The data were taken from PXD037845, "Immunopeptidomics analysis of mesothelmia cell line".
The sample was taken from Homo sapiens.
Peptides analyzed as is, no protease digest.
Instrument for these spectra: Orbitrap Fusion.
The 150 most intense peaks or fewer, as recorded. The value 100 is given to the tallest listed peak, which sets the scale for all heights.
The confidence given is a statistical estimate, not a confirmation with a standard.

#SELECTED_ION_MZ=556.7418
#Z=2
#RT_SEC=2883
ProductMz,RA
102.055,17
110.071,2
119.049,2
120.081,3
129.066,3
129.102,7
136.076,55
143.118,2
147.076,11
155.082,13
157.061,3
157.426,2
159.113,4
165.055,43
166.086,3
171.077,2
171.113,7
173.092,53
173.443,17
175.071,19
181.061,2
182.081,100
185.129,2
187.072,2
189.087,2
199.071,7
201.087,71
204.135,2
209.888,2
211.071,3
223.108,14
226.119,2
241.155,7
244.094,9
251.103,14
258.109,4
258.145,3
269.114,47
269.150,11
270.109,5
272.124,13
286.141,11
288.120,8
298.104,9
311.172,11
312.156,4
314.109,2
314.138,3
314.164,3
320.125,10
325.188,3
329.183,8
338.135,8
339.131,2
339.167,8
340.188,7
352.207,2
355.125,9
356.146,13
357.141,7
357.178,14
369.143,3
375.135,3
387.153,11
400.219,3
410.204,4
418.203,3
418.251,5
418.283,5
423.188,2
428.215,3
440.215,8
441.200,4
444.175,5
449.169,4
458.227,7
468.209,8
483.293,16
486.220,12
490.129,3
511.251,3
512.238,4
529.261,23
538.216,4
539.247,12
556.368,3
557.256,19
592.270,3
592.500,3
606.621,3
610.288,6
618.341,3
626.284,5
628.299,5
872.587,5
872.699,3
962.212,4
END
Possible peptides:
* AEADGLAESSY: high, 99%
Mods: none
Elemental formula: C46H69N11O21
Mass error: +1.9 ppm
Share of listed intensity explained: 56%
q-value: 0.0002
Source protein: Microtubule cross-linking factor 2 (MTCL2, O94964)
Organism: Homo sapiens
Neutral mass: 1111.469 Da
Residues whose order the peaks leave open: A1-E2, L6-A7
Peaks accounted for: y1 (182.081) | y2 (269.114) | y3 (356.146) | b2 (201.087) | b3 (272.124) | b4 (387.153) | b5 (444.175) | b7 (628.299) | y2-H2O (251.103) | y3-H2O (338.135) | y5-H2O (538.216) | b4-H2O (369.143) | b6-H2O (539.247) | b7-H2O (610.288) | a2 (173.092) | int GL-CO (143.118) | int SS-CO (147.076) | int SS-H2O (157.061) | int GL (171.113) | int SS (175.071) | int LA (185.129) | int AD (187.072) | int ADG (244.094) | int AES-H2O (270.109) | int DGL (286.141) | int AES (288.120) | int ADGL (357.178) | imm. E (102.055) | imm. Y (136.076)